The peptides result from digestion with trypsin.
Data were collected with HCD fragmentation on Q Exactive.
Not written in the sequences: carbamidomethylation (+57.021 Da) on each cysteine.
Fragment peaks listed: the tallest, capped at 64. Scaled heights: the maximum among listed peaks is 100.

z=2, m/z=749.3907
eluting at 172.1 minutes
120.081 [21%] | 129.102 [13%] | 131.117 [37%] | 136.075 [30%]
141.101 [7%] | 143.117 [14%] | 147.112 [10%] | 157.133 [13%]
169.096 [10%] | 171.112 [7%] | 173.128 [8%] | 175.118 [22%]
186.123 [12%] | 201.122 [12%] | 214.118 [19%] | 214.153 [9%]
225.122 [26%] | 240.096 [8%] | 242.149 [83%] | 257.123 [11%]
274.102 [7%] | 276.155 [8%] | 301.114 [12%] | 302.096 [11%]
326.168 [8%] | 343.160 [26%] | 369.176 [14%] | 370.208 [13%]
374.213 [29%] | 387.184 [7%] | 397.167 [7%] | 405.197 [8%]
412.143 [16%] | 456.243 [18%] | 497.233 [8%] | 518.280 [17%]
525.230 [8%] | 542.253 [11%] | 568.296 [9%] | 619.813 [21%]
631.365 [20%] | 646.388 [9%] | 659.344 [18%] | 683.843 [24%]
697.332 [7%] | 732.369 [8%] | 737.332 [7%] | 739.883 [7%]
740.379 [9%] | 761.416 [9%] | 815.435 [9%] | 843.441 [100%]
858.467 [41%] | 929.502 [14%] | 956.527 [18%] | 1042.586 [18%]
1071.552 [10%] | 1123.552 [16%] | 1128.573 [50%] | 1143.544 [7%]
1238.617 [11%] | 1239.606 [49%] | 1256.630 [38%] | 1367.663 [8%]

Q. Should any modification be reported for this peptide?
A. Negative.

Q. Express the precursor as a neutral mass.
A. A neutral mass of 1496.767 Da follows from (m/z − 1.00728) × 2.

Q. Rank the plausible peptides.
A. IQQGDIPDILEEK (confidence 0.99)

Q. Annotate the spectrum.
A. y7 (843.441) | b2 (242.149) | y10 (1128.573) | y11-NH3 (1239.606) | y11 (1256.630) | b2-NH3 (225.122) | y12-H2O^2 (683.843) | y11-H2O^2 (619.813) | y5 (631.365) | y8 (956.527) | y4 (518.280) | b3 (370.208) | y1-H2O (129.102) | internal QGD (301.114) | y11-H2O (1238.617) | b5 (542.253) | internal QQ (257.123) | y9 (1071.552) | y1 (147.112) | precursor-H2O^2 (740.379) | a2 (214.153) | internal PDILE (568.296) | y3 (405.197) | y12-NH3 (1367.663) | y2 (276.155) | b5-NH3 (525.230) | internal DIP (326.168) | y3-H2O (387.184)